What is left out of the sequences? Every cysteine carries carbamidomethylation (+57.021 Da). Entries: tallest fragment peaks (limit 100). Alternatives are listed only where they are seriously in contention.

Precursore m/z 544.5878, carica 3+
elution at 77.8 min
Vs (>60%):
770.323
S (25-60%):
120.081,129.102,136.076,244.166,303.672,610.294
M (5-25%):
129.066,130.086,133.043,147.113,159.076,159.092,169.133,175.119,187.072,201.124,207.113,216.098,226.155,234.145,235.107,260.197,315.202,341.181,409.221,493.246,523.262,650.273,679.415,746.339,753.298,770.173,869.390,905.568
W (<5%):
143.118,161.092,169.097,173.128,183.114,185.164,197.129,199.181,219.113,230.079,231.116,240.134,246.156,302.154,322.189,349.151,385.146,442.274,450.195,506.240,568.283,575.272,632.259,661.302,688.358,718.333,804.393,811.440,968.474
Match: TSNFAELVCSNSFR
Assignment confidence: secure
Mods: only the fixed ones
Formula: C69H106N20O24S
Precursor error: +0.4 ppm
Intensity explained: 38%
Bond coverage: 9 of 13
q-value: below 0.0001
From protein: Methylenetetrahydrofolate--tRNA-(uracil-5-)-methyltransferase TrmFO (trmFO, P05428)
Residues: 45-58
Marked peaks: 175.119 y1 | 322.189 y2 | 409.221 y3 | 523.262 y4 | 610.294 y5 | 770.323 y6 | 869.390 y7 | 450.195 b4 | 650.273 b6 | 506.240 y4-NH3 | 753.298 y6-NH3 | 632.259 b6-H2O | 746.339 b7-NH3 | 161.092 a2 | 349.151 SNF internal | 120.081 immonium F | 133.043 immonium C(cam)

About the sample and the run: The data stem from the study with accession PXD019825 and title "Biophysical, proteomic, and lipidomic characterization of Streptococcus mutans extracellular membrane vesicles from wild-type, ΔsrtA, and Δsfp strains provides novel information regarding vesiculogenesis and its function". Organism of origin: Streptococcus mutans serotype C. Sample details: material: cytoplasmic membrane; medium: Terleckyj defined medium; genotype: wild type. Proteins were cut into peptides with trypsin. Spectrometer: Q Exactive HF.